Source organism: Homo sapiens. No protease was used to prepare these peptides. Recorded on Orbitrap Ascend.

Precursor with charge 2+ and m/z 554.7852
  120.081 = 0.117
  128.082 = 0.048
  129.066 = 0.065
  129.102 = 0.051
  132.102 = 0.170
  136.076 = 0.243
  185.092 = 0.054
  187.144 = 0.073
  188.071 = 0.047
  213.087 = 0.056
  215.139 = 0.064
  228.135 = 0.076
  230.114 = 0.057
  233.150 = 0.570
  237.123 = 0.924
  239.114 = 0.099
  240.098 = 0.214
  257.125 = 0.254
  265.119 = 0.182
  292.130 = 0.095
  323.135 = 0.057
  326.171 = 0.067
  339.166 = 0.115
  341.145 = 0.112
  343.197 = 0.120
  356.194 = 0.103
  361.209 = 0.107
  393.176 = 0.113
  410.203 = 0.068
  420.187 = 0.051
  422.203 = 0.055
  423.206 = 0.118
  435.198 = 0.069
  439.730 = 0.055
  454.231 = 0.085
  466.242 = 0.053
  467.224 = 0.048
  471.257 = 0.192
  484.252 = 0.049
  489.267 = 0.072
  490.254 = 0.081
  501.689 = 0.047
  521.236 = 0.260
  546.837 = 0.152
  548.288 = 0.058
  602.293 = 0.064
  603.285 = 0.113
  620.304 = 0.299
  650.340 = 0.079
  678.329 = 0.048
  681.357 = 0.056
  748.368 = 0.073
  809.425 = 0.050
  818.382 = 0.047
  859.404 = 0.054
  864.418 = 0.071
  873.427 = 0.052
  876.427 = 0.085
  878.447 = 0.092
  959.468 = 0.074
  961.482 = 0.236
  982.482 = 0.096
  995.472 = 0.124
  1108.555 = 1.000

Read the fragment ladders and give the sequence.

The precursor, m/z 554.7852 with charge state 2+, has neutral mass 1107.556 Da.

y series from the C-terminal end, starting value H2O + H+ (19.018):
y1 132.102: +113.084 = L/I
y2 233.150: +101.048 = T
y3 361.209: +128.059 = Q
y4 489.267: +128.058 = Q
Whole peptide (MH+) minus the last y ion: 619.30 = residues left unassigned

b series, N-terminal end first, starting from the mass of a proton (1.007):
b2 265.119: +264.112 = a mass that would fit T + Y
b3 393.176: +128.057 = Q
b4 521.236: +128.060 = Q
b5 620.304: +99.068 = V
b6 748.368: +128.064 = Q
b7 876.427: +128.059 = Q
Interval from the last b ion to the full peptide (MH+ less H2O): 214.13 = a mass that would fit L/I + T

Reading, N- to C-terminus: [264.112 Da]QQVQQTL (unresolved stretches are given as masses). Read L as L or I.

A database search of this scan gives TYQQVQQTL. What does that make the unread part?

- TY: calculated 264.111, observed 264.112
Its calculated mass is 1107.556 Da, and the precursor gives 1107.556.

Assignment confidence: secure, 99%
Peak annotations: {"132.102": "y1", "136.076": "immonium Y", "215.139": "y2-H2O", "228.135": "internal QV", "230.114": "internal QT", "233.150": "y2", "237.123": "a2", "257.125": "internal QQ", "265.119": "b2", "292.130": "internal YQ", "343.197": "y3-H2O", "356.194": "internal QQV", "361.209": "y3", "393.176": "b3", "420.187": "internal YQQ", "471.257": "y4-H2O", "484.252": "internal QQVQ", "489.267": "y4", "521.236": "b4", "602.293": "b5-H2O", "620.304": "b5", "748.368": "b6", "876.427": "b7", "959.468": "b8-H2O"}